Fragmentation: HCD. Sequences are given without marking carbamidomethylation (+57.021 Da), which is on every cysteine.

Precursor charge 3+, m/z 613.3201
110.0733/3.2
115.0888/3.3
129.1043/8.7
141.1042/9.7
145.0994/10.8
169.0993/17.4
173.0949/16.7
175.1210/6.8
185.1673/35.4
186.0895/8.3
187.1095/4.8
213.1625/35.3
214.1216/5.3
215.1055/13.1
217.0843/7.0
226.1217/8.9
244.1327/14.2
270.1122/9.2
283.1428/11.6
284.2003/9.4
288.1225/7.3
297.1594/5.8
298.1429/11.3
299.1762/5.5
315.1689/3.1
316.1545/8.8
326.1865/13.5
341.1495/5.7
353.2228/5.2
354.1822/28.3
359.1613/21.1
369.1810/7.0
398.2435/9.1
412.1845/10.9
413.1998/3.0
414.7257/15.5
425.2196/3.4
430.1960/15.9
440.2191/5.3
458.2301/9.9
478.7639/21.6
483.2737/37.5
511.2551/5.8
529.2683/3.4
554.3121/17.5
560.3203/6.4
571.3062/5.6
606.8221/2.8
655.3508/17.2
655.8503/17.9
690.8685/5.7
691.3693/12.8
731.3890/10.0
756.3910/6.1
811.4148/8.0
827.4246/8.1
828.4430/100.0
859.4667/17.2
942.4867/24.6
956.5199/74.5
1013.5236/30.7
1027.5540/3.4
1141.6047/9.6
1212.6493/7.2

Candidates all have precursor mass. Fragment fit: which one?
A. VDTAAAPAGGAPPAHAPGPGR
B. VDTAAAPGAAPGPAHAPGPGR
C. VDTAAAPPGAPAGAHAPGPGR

Choice A, VDTAAAPAGGAPPAHAPGPGR.

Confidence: secure
Labelled peaks:
* 110.07 = immonium H
* 175.12 = y1
* 186.09 = int AGG
* 187.11 = a2
* 214.12 = int AAA
* 215.11 = b2
* 226.12 = int PAG
* 244.13 = int TAA
* 270.11 = int DTA-H2O
* 283.14 = int PAGG
* 288.12 = int DTA
* 297.16 = int APAG
* 298.14 = b3-H2O
* 315.17 = int TAAA
* 316.15 = b3
* 354.18 = int PAGGA
* 359.16 = int DTAA
* 369.18 = b4-H2O
* 440.22 = b5-H2O
* 458.23 = b5
* 478.76 = y10(2+)
* 483.27 = y5
* 511.26 = b6-H2O
* 529.27 = b6
* 554.31 = y6
* 571.31 = y13(2+)
* 606.82 = y14(2+)
* 655.35 = y15(2+)
* 655.85 = y15(2+) isotope
* 690.87 = y16(2+)
* 691.37 = y7
* 859.47 = y9
* 956.52 = y10
* 1027.55 = y11
* 1141.60 = y13
* 1212.65 = y14